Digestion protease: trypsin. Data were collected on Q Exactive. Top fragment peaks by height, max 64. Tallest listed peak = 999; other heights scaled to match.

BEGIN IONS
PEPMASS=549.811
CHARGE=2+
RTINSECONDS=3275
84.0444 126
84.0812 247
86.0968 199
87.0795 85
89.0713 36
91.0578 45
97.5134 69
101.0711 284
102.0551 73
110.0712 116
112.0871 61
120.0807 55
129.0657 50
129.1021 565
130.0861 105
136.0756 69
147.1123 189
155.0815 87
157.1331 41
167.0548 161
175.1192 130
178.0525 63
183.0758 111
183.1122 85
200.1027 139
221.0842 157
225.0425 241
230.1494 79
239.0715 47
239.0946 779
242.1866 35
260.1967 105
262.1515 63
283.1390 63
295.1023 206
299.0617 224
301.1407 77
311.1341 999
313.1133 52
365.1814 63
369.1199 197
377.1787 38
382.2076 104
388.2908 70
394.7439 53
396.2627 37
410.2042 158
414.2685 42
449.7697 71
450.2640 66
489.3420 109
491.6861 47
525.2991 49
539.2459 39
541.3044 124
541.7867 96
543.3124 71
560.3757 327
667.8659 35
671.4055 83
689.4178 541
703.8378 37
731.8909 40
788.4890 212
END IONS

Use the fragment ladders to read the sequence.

The precursor, m/z 549.811 with charge state 2+, has neutral mass 1097.607 Da.

The y ladder begins at 19.018 (water plus a proton) and is read from the C-terminus:
y1 147.1123: +128.0945 = K
y2 260.1967: +113.0844 = L/I
y3 388.2908: +128.0941 = K
y4 489.3420: +101.0512 = T
y5 560.3757: +71.0337 = A
y6 689.4178: +129.0421 = E
y7 788.4890: +99.0712 = V
From the last y ion to the whole peptide (MH+): 310.13 = a gap, perhaps F + Y

b series read N-terminus first; origin at a proton (1.007):
b 183.0758: +182.0685 = an unresolved gap
b 311.1341: +128.0583 = Q
b 410.2042: +99.0701 = V
b 539.2459: +129.0417 = E

Putting the steps together: <182.0685>QVEATKLK. This is not a full sequence. Each L may be isoleucine.

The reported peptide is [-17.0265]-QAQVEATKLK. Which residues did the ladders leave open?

182.0685 = [-17.0265]-QA (calculated 182.069)
Whole peptide: calculated 1097.608 Da, measured 1097.607.

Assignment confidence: very strong, 99%
Fragment matches:
a1: 84.0444
immonium K-NH3: 84.0812
immonium L/I: 86.0968
immonium Q: 101.0711
immonium E: 102.0551
y1-H2O: 129.1021
y1-NH3: 130.0861
y1: 147.1123
a2: 155.0815
b2: 183.0758
int AQ: 200.1027
int TK: 230.1494
y2-H2O: 242.1866
y2: 260.1967
a3: 283.1390
b3: 311.1341
a4: 382.2076
y3: 388.2908
y7^2+: 394.7439
b4: 410.2042
int ATKL: 414.2685
y8-H2O^2+: 449.7697
y8-NH3^2+: 450.2640
y4: 489.3420
b5: 539.2459
y5: 560.3757
y6-H2O: 671.4055
y6: 689.4178
y7: 788.4890